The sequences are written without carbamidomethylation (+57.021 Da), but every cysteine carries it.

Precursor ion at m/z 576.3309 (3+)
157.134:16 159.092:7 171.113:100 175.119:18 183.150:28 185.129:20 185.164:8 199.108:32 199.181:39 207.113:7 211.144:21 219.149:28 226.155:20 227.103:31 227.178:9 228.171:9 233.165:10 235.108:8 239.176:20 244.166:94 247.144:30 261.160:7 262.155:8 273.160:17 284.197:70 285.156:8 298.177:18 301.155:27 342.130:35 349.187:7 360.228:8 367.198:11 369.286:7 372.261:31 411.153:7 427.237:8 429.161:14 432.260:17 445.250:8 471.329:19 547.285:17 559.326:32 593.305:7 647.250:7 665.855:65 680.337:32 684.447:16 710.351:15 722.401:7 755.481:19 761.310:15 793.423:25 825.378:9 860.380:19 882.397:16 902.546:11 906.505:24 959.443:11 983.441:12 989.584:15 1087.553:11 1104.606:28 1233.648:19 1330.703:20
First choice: VALLPEDSFANVVKPK
ID confidence: 0.99
Molecular formula: C80H131N19O23 | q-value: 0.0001 | Precursor neutral mass: 1725.971 Da
Peak annotations: b2 171.113, y2-18 226.155, y2 244.166, b3 284.197, internal-ANV 285.156, internal-PED 342.130, y3 372.261, internal-PEDS 429.161, y4 471.329, y12(2+) 665.855, y6 684.447, y13(2+) 722.401, y7 755.481, y8 902.546, y9 989.584, y10 1104.606, y11 1233.648, y12 1330.703
Likely also present: VFLLSSYAPR [z=2] - y1 175.119, b2 247.144, b3 360.228, y5 593.305, y6 680.337, y7 793.423, y8 906.505

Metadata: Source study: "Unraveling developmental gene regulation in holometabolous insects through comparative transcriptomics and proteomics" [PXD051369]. Taxonomy: Bombyx mori. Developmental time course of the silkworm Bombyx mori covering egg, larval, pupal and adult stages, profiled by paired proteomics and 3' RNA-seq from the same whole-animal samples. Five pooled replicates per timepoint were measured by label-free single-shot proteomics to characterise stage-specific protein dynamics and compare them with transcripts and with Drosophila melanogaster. Sample details: material: whole animal; time: egg, freshly laid (white); stage: egg. The peptides come from proteins digested with trypsin. The instrument in this experiment was Orbitrap Exploris 480; ions were fragmented by HCD.